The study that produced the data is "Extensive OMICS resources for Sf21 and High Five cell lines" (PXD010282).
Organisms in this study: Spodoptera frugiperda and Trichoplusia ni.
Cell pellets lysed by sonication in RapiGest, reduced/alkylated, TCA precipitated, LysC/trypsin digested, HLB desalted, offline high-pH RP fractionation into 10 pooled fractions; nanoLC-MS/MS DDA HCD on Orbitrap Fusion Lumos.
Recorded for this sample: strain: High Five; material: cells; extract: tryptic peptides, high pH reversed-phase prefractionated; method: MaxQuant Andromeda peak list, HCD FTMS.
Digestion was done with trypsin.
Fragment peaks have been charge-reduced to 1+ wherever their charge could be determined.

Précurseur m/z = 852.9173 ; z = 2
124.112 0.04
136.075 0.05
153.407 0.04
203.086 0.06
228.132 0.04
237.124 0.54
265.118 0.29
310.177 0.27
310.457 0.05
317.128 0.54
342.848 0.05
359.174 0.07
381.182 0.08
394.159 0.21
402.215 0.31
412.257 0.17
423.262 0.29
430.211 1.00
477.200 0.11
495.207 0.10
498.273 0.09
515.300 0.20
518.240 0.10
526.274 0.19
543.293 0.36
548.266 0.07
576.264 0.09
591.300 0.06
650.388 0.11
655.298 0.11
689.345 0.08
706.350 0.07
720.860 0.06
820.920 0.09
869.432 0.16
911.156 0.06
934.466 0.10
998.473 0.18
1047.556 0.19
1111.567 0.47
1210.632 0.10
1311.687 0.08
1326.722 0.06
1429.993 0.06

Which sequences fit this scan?
TYETVLETIHHM[+15.9949]SK
Reliability: very strong

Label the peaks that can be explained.
136.08 → immonium Y
237.12 → a2
265.12 → b2
381.18 → y3
394.16 → b3
477.20 → b4-H2O
495.21 → b4
518.24 → y4
576.26 → b5-H2O
591.30 → y5-CH4SO
655.30 → y5
689.35 → b6-H2O
720.86 → y12²⁺
820.92 → parent-CH4SO²⁺
869.43 → y7
998.47 → y8
1047.56 → y9-CH4SO
1111.57 → y9
1210.63 → y10
1311.69 → y11

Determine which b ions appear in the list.
b2, b3 and b4.

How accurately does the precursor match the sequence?
Calculation gives m/z 852.9167, hence an error of +0.7 ppm.

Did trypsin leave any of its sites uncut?
No.